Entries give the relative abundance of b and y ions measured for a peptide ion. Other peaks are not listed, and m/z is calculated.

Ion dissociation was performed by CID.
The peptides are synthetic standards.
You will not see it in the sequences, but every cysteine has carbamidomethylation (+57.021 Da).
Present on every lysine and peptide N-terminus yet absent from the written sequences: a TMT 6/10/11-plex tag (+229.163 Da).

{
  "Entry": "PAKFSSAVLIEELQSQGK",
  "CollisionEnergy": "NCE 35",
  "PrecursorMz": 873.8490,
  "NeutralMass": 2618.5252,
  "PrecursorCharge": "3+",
  "x": [376.276, 388.727, 433.297, 445.269, 451.797, 495.313, 538.829, 561.356, 574.347, 623.882, 630.854, 648.388, 680.424, 687.396, 736.966, 755.518, 772.448, 776.446, 801.487, 815.964, 859.480, 866.008, 889.530, 902.586, 922.550, 933.015, 986.580, 989.618, 1018.573, 1030.096, 1076.651, 1094.125, 1111.643, 1122.636, 1147.616, 1246.756, 1260.700, 1359.840, 1373.784, 1472.852, 1601.967, 1731.009, 1844.093],
  "intensity": [16, 1, 53, 1, 2, 2, 3, 35, 13, 47, 7, 75, 88, 2, 76, 2, 2, 44, 39, 2, 13, 25, 19, 2, 100, 2, 79, 2, 14, 74, 2, 100, 2, 44, 23, 6, 12, 6, 6, 5, 2, 2, 2],
  "assignment": ["y1", "y5^2", "y2", "y6^2", "b4^2", "b5^2", "b6^2", "y3", "b7^2", "b8^2", "y9^2", "y4", "b9^2", "y10^2", "b10^2", "b3", "y12^2", "y5", "b11^2", "y13^2", "y14^2", "b12^2", "y6", "b4", "b13^2", "y15^2", "b14^2", "b5", "y7", "b15^2", "b6", "b16^2", "y16^2", "b17^2", "y8", "b8", "y9", "b9", "y10", "y11", "b11", "b12", "b13"]
}

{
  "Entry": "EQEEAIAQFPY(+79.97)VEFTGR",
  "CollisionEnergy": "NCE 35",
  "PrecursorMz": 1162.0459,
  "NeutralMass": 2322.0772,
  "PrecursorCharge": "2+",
  "x": [333.188, 359.213, 480.257, 487.271, 524.729, 598.263, 609.299, 616.314, 697.811, 708.367, 745.357, 754.353, 789.871, 816.394, 854.393, 918.914, 929.478, 951.397, 982.943, 1000.515, 1048.450, 1128.573, 1195.518, 1275.642, 1323.577, 1372.695, 1394.614, 1507.698, 1578.735, 1615.724, 1707.778, 1714.793, 1836.820, 1843.835],
  "intensity": [1, 6, 8, 9, 2, 4, 9, 15, 4, 11, 32, 2, 5, 57, 3, 6, 63, 12, 9, 43, 91, 100, 50, 71, 6, 3, 51, 13, 14, 3, 2, 9, 4, 4],
  "assignment": ["y3", "b1", "y4", "b2", "y8^2", "y9^2", "y5", "b3", "y11^2", "y6", "b4", "y12^2", "y13^2", "b5", "y14^2", "y15^2", "b6", "y7", "y16^2", "b7", "y8", "b8", "y9", "b9", "y10", "b10", "y11", "y12", "y13", "b11", "y14", "b12", "y15", "b13"]
}

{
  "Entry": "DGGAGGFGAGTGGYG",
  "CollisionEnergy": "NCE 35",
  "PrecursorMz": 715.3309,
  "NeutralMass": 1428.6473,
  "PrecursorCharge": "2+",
  "x": [239.103, 296.124, 345.197, 353.146, 454.193, 459.240, 511.215, 530.277, 582.252, 587.299, 639.273, 644.320, 786.342, 791.389, 843.363, 848.410, 900.385, 919.447, 971.422, 976.469, 1077.516, 1085.465, 1134.538, 1191.559],
  "intensity": [10, 3, 3, 16, 6, 6, 48, 29, 19, 35, 61, 19, 13, 90, 10, 23, 23, 100, 3, 23, 48, 3, 16, 64],
  "assignment": ["y2", "y3", "b1", "y4", "y5", "b3", "y6", "b4", "y7", "b5", "y8", "b6", "y9", "b7", "y10", "b8", "y11", "b9", "y12", "b10", "b11", "y14", "b12", "b13"]
}